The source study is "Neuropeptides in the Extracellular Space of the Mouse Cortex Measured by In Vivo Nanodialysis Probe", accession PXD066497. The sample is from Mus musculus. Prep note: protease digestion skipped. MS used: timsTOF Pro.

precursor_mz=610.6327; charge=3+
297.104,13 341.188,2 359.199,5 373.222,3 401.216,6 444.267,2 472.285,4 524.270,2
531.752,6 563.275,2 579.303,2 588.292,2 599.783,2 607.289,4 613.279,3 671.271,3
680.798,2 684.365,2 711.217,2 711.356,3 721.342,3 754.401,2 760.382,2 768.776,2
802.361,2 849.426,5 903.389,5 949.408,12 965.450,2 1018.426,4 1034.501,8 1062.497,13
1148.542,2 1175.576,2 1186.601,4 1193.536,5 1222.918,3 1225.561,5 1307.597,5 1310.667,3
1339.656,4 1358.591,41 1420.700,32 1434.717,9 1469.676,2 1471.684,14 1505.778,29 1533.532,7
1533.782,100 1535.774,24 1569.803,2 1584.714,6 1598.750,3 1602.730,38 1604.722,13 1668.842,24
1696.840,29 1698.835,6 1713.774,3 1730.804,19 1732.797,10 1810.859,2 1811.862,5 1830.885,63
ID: VKMLPDKDCRYALYD
Certainty: near certain
PTMs: none | Elemental formula: C81H128N20O24S2 | Share of listed intensity explained: 57% | Precursor neutral mass: 1828.876 Da | Order taken from the database: P5-D6, C9-R10, Y11-A12
Ion assignments: 297.104 -> y2 | 373.222 -> internal KML | 472.285 -> b4 | 684.365 -> b6 | 903.389 -> y7 | 1018.426 -> y8 | 1186.601 -> b10 | 1358.591 -> y11 | 1420.700 -> b12 | 1471.684 -> y12 | 1505.778 -> a13 | 1533.782 -> b13 | 1584.714 -> y13-H2O | 1602.730 -> y13 | 1668.842 -> a14 | 1696.840 -> b14 | 1713.774 -> y14-NH3 | 1730.804 -> y14